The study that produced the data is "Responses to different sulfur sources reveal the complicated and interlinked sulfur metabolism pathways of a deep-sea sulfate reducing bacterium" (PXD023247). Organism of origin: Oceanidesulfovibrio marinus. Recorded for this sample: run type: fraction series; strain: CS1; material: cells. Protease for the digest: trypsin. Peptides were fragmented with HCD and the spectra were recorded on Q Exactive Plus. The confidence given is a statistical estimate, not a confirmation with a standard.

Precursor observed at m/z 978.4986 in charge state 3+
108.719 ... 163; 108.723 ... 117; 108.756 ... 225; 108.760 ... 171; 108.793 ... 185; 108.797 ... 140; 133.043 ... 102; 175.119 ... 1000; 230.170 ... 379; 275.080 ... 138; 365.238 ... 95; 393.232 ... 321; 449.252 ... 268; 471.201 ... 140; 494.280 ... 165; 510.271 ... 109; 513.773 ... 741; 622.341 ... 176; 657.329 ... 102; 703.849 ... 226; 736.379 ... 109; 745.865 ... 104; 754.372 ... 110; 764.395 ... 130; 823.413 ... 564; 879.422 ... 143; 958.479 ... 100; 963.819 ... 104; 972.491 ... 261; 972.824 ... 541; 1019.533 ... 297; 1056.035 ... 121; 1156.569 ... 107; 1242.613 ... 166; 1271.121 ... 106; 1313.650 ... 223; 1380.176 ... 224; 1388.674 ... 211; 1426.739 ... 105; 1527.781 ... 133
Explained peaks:
175.12,y(1)
513.77,y(6)++
823.41,b(6)
972.82,prec-NH3+++
230.17,whole tag
393.23,b(1)
1019.53,b(8)
449.25,y(5)++
972.49,prec-H2O+++
1380.18,b(21)++
1313.65,y(9)
1388.67,b(11)-H2O
622.34,b(3)
1242.61,y(8)
494.28,b(2)
471.20,internal-PVC[+57.0215]N
275.08,internal-C[+57.0215]N
1527.78,y(11)
764.40,y(11)++
1056.04,y(16)++
736.38,b(5)
1156.57,y(19)++
1271.12,y(21)++
1426.74,y(10)
657.33,y(9)++
133.04,imm C(cam)
365.24,a(1)
Peptide candidates:
1) [+229.1629]-YTQGGSPVC[+57.0215]NLTLATDESYK[+229.1629]DR	99%
Mods: a TMT 6/10/11-plex tag on the N-terminus, carbamidomethylation on C9 and a TMT 6/10/11-plex tag on K20
Molecular formula: C120[13C]8H203N31[15N]2O43S
Monoisotopic mass: 2932.4642 Da
Error: +3.3 ppm
Matched intensity: 78%
Bond coverage: 13 of 21
From protein: Single-stranded DNA-binding protein (DQK91_13305, A0A6P1ZJ08)
Protein's organism: Oceanidesulfovibrio marinus
Order taken from the database: P7-V8, C9-L11, T15-D16, S18-D21